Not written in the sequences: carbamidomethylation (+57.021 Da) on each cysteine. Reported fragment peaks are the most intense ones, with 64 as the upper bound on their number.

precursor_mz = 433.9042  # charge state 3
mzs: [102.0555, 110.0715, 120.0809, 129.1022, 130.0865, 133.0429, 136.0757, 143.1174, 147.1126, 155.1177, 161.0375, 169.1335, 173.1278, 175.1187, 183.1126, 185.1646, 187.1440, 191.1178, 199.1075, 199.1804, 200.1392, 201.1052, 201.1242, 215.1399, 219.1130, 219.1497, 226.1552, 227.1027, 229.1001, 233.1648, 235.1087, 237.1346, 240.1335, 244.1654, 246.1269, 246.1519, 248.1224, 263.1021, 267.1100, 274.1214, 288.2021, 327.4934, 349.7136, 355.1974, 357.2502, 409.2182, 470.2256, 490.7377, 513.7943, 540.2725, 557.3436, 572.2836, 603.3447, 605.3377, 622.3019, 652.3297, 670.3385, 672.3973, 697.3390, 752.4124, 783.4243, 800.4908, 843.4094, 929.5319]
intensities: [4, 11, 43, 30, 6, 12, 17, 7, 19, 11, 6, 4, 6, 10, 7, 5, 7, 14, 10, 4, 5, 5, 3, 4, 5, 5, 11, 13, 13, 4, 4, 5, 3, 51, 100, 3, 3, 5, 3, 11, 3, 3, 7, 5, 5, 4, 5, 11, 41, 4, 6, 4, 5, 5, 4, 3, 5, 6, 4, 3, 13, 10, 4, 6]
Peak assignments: 102.0555 = E immonium; 129.1022 = y1-H2O; 130.0865 = y1-NH3; 133.0429 = a1; 147.1126 = y1; 173.1278 = int SL-CO; 183.1126 = int SL-H2O; 199.1075 = int PE-CO; 201.1242 = int SL; 226.1552 = y2-H2O; 227.1027 = int PE; 244.1654 = y2; 246.1269 = a2; 274.1214 = b2; 355.1974 = int PEK; 357.2502 = y3; 470.2256 = int PEKD; 513.7943 = y9^2; 670.3385 = int PEKDSL; 672.3973 = y6; 800.4908 = y7; 929.5319 = y8
Peptide candidates:
1. CLPEKDSLLPK | firm
Intensity explained: 56%
Bond coverage: 7 of 10
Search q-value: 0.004
Organism: Homo sapiens

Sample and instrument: Proteolysis: trypsin.